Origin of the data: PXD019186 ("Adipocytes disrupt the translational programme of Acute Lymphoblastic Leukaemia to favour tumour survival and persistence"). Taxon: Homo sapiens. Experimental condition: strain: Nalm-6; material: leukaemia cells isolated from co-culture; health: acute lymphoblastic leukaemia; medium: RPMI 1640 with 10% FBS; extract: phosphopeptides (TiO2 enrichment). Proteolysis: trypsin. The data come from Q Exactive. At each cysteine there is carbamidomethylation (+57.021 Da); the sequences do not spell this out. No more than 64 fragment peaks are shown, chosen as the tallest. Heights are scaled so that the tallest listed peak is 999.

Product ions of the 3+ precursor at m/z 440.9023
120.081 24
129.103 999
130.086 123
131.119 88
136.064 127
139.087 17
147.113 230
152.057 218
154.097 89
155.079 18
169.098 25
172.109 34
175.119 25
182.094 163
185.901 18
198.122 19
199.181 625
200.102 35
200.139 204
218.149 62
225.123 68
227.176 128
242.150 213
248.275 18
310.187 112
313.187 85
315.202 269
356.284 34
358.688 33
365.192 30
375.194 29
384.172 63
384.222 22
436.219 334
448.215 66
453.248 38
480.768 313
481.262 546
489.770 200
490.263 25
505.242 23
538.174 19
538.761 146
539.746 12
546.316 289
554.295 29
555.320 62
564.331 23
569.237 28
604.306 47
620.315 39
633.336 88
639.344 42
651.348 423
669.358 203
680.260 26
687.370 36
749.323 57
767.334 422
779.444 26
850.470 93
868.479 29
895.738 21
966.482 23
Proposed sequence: ILQAKPTSS[+79.9663]PAK, probability 0.70; or ILQAKPTS[+79.9663]SPAK, probability 0.30
Localization is not certain.
Protein: Treacle protein (TCOF1, Q13428)
Position in protein: 575-586
What each peak is (best match):
- y1-18, 129.103
- y1-17, 130.086
- y1, 147.113
- a2, 199.181
- y2-18, 200.139
- y2, 218.149
- b2, 227.176
- int(LQA), 313.187
- y3, 315.202
- y7^2, 384.172
- y4-98, 384.222
- y8^2, 448.215
- y10-18^2, 538.761
- y11-98^2, 555.320
- y5, 569.237
- y11^2, 604.306
- y7-98, 669.358
- y7-18, 749.323
- y7, 767.334
- y9-98, 868.479
- y9, 966.482